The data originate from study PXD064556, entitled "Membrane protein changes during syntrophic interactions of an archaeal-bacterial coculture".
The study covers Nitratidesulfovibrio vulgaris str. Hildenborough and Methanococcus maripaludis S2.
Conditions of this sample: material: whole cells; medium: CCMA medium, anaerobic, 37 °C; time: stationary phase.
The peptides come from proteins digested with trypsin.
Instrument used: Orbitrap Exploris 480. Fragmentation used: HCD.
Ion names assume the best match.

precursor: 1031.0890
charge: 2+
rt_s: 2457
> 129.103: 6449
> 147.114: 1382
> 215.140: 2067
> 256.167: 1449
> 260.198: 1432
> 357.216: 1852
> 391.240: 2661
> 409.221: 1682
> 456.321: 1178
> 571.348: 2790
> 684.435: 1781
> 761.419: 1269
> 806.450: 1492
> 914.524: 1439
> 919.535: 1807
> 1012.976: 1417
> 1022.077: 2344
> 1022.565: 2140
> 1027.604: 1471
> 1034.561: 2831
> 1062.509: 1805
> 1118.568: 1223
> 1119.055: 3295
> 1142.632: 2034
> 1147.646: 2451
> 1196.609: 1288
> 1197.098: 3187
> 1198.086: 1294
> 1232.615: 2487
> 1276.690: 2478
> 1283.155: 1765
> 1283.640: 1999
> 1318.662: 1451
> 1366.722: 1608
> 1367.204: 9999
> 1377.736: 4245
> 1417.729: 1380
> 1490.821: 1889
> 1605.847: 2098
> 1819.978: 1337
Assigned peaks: y(1) 147.114 | y(2) 260.198 | y(3) 391.240 | y(7) 806.450 | y(8) 919.535 | y(9) 1034.561 | y(10) 1147.646 | y(11) 1276.690 | y(12) 1377.736 | y(13) 1490.821 | y(14) 1605.847 | y(16) 1819.978 | b(4) 456.321 | b(5) 571.348 | b(6) 684.435 | b(8) 914.524 | b(9) 1027.604 | b(10) 1142.632 | y(1)-H2O 129.103 | precursor-H2O²⁺ 1022.077 | precursor-NH3²⁺ 1022.565 | int IT 215.140
Possible peptides: {"KITLDLTELDINSTIMLK": 0.99}
Modified residues: none
Precursor error: +9.5 ppm
Matched intensity: 55%
Source protein: Large ribosomal subunit protein bL25 (rplY, Q72BR0)
Organism: Nitratidesulfovibrio vulgaris